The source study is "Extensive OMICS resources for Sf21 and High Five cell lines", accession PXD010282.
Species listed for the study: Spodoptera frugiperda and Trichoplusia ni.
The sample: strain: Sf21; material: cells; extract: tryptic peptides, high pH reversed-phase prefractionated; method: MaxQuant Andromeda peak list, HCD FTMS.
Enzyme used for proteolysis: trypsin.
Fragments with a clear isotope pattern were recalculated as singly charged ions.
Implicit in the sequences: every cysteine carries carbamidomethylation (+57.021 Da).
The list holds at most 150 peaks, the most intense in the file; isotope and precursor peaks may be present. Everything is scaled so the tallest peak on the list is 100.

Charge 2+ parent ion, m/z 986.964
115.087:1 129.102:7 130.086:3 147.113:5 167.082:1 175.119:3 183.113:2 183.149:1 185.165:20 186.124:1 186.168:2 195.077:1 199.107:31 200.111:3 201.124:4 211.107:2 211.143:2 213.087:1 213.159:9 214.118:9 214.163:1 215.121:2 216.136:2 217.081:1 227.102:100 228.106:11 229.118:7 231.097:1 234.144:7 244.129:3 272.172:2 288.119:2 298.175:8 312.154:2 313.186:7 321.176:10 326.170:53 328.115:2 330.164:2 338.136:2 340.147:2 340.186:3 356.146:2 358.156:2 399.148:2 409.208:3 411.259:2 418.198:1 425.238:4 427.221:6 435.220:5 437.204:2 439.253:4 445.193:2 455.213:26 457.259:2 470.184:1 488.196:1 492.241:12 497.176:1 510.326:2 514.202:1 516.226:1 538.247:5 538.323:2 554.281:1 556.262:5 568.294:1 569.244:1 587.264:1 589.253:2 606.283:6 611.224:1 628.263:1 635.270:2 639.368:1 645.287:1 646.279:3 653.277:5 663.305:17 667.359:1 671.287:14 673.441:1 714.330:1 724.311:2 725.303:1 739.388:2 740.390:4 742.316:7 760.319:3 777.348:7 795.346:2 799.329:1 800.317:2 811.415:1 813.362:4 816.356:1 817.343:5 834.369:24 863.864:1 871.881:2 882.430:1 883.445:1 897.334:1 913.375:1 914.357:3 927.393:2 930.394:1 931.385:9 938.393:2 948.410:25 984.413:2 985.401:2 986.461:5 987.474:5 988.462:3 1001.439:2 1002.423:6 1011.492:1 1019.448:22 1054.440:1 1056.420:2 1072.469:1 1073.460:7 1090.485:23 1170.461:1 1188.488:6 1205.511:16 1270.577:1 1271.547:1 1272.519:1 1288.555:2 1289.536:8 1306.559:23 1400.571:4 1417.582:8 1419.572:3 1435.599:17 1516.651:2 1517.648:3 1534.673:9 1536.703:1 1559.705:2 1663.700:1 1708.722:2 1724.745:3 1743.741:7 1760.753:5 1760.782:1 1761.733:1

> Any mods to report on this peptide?
None to report.

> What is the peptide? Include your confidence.
VLPEVETDAANGNGNGNSSK (firm, 99%)

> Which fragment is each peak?
147.113: y1; 234.144: y2; 321.176: y3; 435.220: y4; 492.241: y5; 606.283: y6; 663.305: y7; 777.348: y8; 834.369: y9; 948.410: y10; 1019.448: y11; 1090.485: y12; 1205.511: y13; 1306.559: y14; 1435.599: y15; 1534.673: y16; 1663.700: y17; 1760.753: y18; 213.159: b2; 439.253: b4; 538.323: b5; 667.359: b6; 883.445: b8; 129.102: y1-H2O; 130.086: y1-NH3; 216.136: y2-H2O; 589.253: y6-NH3; 646.279: y7-NH3; 760.319: y8-NH3; 816.356: y9-H2O; 817.343: y9-NH3; 930.394: y10-H2O; 931.385: y10-NH3; 1001.439: y11-H2O; 1002.423: y11-NH3; 1072.469: y12-H2O; 1073.460: y12-NH3; 1188.488: y13-NH3; 1288.555: y14-H2O; 1289.536: y14-NH3; 1417.582: y15-H2O; 1516.651: y16-H2O; 1517.648: y16-NH3; 1743.741: y18-NH3; 871.881: y18-H2O++; 185.165: a2; 411.259: a4; 510.326: a5; 639.368: a6; 183.149: internal LP-CO; 199.107: internal PE-CO; 201.124: internal EV-CO; 211.107: internal EV-H2O; 211.143: internal LP; 213.087: internal ET-H2O; 217.081: internal TD; 227.102: internal PE; 229.118: internal EV; 231.097: internal ET; 288.119: internal TDA; 312.154: internal VET-H2O; 326.170: internal PEV; 330.164: internal VET; 340.186: internal LPE; 445.193: internal VETD; 455.213: internal PEVE; 556.262: internal PEVET; 671.287: internal PEVETD; 186.168: a2 isotope; 200.111: internal PE-CO isotope; 214.163: b2 isotope; 228.106: internal PE isotope

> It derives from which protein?
Purine nucleoside phosphorylase (LOC118272792, A0A9R0EMQ3, Spodoptera frugiperda), residues 21 to 40.

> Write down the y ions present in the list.
y1, y2, y3, y4, y5, y6, y7, y8, y9, y10, y11, y12, y13, y14, y15, y16, y17 and y18.